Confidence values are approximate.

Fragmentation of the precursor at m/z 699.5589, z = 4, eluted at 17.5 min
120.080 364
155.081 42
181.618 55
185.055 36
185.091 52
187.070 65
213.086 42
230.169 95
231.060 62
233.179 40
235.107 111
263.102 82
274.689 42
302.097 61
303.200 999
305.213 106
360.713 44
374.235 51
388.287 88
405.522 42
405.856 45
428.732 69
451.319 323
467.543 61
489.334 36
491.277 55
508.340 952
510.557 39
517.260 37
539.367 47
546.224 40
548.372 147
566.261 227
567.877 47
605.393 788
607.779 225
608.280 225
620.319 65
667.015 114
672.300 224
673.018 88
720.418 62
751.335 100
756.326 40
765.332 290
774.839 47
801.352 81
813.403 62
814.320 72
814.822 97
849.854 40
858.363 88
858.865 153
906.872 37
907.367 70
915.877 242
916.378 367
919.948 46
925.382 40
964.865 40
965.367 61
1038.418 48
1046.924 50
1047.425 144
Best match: (tmtpro)-EREHC(cam)DT(ph)EGEADDFDPGK(tmtpro) 99%
Modifications: a TMTpro tag on the N-terminus, carbamidomethylation on C5, phosphorylation on T7 and a TMTpro tag on K18
Formula: C100[13C]14H174N27[15N]4O46PS
Calculated mass: 2794.2039 Da
Error: +0.9 ppm
Explained intensity: 76%
Bond coverage: 8 of 17
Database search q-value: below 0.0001
Species: Homo sapiens
Observed mass: 2794.206 Da
Marked peaks: y3²⁺ = 303.200, y2 = 508.340, y3 = 605.393, b13-H3PO4²⁺+i = 916.378, imm. F = 120.080, y1 = 451.319, b10-H3PO4²⁺ = 765.332, b13-H3PO4²⁺ = 915.877, b6²⁺ = 566.261, b7-H3PO4²⁺+i = 608.280, b7-H3PO4²⁺ = 607.779, b8-H3PO4²⁺ = 672.300, b12-H3PO4²⁺+i = 858.865, DF-CO internal = 235.107, intact tag = 305.213, b10²⁺+i = 814.822, b12-H3PO4²⁺ = 858.363, DF internal = 263.102, b10²⁺ = 814.320, b4²⁺ = 428.732, EG internal = 187.070, DD internal = 231.060, y4 = 720.418, b13²⁺+i = 965.367, ADD internal = 302.097, DP-CO internal = 185.091, b15-H3PO4²⁺ = 1046.924, y4²⁺ = 360.713, PG internal = 155.081, DP internal = 213.086, b13²⁺ = 964.865

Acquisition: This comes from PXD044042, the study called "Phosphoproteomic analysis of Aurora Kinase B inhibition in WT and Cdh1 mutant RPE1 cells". The biological material was derived from Homo sapiens. Sample details: strain: RPE1; material: cells; tmt mix: wild type and Cdh1 mutant, barasertib and untreated. Proteins were cut into peptides with trypsin. Instrument: Orbitrap Eclipse (fragmentation by HCD).